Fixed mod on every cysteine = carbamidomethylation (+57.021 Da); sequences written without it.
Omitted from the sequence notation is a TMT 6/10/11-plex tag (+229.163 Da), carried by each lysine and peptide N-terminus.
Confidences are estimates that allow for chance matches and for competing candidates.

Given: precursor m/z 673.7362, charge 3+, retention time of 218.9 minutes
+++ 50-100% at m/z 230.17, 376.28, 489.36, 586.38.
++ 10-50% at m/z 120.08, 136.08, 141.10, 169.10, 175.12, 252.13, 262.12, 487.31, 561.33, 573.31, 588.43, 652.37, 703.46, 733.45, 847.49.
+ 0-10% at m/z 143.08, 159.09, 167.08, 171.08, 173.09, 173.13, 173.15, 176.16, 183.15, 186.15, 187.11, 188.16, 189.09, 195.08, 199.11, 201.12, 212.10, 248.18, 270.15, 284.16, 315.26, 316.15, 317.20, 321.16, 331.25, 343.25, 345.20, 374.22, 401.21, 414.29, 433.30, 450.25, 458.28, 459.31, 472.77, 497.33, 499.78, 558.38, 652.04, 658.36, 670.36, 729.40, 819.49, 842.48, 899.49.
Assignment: SGLVFNPATSLDVLK (99%)
Modifications: only the fixed ones; Share of listed intensity explained: 72%; Cleavages seen: 10 of 14; Source protein: Ribulose-phosphate 3-epimerase (RPE2, R1CZ77); Organism: Emiliania huxleyi
Peak identities: [(376.28, "y1"), (230.17, "whole tag"), (586.38, "b4"), (489.36, "y2"), (847.49, "b6"), (120.08, "imm F"), (487.31, "b3"), (262.12, "int(FN)"), (733.45, "b5"), (252.13, "int(PAT-18)"), (169.10, "int(PA)"), (588.43, "y3"), (703.46, "y4"), (141.10, "int(PA-28)"), (459.31, "a3"), (171.08, "int(TS-18)"), (558.38, "a4"), (374.22, "b2"), (270.15, "int(PAT)"), (173.13, "int(SL-28)"), (173.09, "int(AT)"), (189.09, "int(TS)"), (201.12, "int(SL)"), (212.10, "int(NP)"), (317.20, "b1"), (316.15, "int(SLD)"), (819.49, "a6")]

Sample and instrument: The sample was prepared from Emiliania huxleyi. Cells sonicated in SDS buffer, FASP/on-filter tryptic digest, TMT labelling, C18 desalting; nanoLC (EASY-nLC 1000, C18, 4 h gradient) on Q Exactive HF. The protein sample was treated with trypsin for digestion. Mass spectrometer Q Exactive HF, fragmentation HCD.